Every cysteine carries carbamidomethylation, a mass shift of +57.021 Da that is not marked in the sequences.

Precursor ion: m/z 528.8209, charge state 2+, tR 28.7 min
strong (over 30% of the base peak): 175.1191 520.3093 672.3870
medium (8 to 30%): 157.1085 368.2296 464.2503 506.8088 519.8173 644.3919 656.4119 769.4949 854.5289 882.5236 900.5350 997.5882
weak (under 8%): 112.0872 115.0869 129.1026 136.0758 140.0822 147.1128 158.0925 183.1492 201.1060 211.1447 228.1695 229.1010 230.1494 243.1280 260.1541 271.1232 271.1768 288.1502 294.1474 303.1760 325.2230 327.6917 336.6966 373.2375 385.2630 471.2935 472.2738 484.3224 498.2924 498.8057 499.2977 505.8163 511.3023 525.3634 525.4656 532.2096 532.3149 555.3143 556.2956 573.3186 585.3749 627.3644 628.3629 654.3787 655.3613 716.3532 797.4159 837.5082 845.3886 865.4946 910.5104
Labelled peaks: 175.12 y1, 484.32 y4, 585.37 y5, 656.41 y6, 769.49 y7, 900.54 y8, 288.15 b2, 472.27 b4, 573.32 b5, 672.39 b6, 336.70 b6^2, 882.52 b8, 157.11 y1-H2O, 158.09 y1-NH3, 271.18 y2-NH3, 368.23 y3-NH3, 271.12 b2-NH3, 555.31 b5-H2O, 556.30 b5-NH3, 654.38 b6-H2O, 655.36 b6-NH3, 327.69 b6-H2O^2, 865.49 b8-NH3, 260.15 a2, 373.24 a3, 644.39 a6, 854.53 a8, 519.82 p-H2O^2, 520.31 p-NH3^2, 183.15 PL-CO internal, 211.14 PL internal, 112.09 R-NH3 immonium
Shortlist:
  RMIATVPLR: 0.99
PTMs: none; Formula: C46H85N15O11S; Mass error: -0.1 ppm; Intensity explained: 79%; Cleavages seen: 7 of 8; Precursor neutral mass: 1055.627 Da; Order not shown by the fragments: P7-L8

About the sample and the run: Conditions of this sample: run type: standard. MS2 fragmentation method: HCD. The peptides are synthetic standards.